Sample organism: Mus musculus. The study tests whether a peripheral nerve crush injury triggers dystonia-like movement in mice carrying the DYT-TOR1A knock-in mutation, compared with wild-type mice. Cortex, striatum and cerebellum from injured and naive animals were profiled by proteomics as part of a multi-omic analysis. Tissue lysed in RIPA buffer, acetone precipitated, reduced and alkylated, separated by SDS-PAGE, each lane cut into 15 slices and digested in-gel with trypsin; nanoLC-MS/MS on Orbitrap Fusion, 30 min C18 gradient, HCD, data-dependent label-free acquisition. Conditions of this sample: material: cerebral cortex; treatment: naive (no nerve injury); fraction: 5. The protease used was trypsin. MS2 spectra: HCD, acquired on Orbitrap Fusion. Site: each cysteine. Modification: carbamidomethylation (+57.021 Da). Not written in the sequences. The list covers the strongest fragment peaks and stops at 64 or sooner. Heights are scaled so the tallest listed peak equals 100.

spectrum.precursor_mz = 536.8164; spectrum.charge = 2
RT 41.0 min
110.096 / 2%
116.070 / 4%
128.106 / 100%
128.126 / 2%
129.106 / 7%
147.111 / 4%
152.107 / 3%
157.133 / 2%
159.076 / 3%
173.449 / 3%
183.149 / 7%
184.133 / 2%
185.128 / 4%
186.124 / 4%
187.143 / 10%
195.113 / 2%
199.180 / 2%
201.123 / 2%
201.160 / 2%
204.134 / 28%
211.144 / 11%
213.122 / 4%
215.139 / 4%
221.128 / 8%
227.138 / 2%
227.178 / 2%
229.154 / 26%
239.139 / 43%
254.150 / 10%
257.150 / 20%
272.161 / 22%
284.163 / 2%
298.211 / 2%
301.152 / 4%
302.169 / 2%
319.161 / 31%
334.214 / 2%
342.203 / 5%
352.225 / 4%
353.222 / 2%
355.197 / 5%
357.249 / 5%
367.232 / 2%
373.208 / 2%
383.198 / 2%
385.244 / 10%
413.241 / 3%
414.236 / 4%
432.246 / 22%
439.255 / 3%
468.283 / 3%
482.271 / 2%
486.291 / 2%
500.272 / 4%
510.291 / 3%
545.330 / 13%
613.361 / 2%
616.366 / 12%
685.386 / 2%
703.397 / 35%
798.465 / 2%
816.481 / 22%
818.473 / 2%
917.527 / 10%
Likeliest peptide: (ac)-LTLSALLDGK
Confidence in the match: toss-up
Runners-up: (ac)-LTLSALIDGK (toss-up)
Precursor neutral mass: 1071.618 Da
Marked peaks (best match): 128.106 -> a1, 147.111 -> y1, 157.133 -> internal-AL-CO, 159.076 -> internal-SA, 185.128 -> internal-AL, 186.124 -> y2-H2O, 187.143 -> internal-TL-CO, 201.123 -> internal-LS, 204.134 -> y2, 215.139 -> internal-TL, 229.154 -> a2, 239.139 -> b2-H2O, 254.150 -> internal-LSA-H2O, 257.150 -> b2, 272.161 -> internal-LSA, 284.163 -> internal-TLS-H2O, 298.211 -> internal-ALL, 301.152 -> y3-H2O, 302.169 -> internal-TLS, 319.161 -> y3, 342.203 -> internal-LLD, 352.225 -> b3-H2O, 373.208 -> internal-TLSA, 385.244 -> internal-LSAL, 413.241 -> internal-ALLD, 414.236 -> y4-H2O, 432.246 -> y4, 439.255 -> b4-H2O, 510.291 -> b5-H2O, 545.330 -> y5, 616.366 -> y6, 685.386 -> y7-H2O, 703.397 -> y7, 798.465 -> y8-H2O, 816.481 -> y8, 917.527 -> y9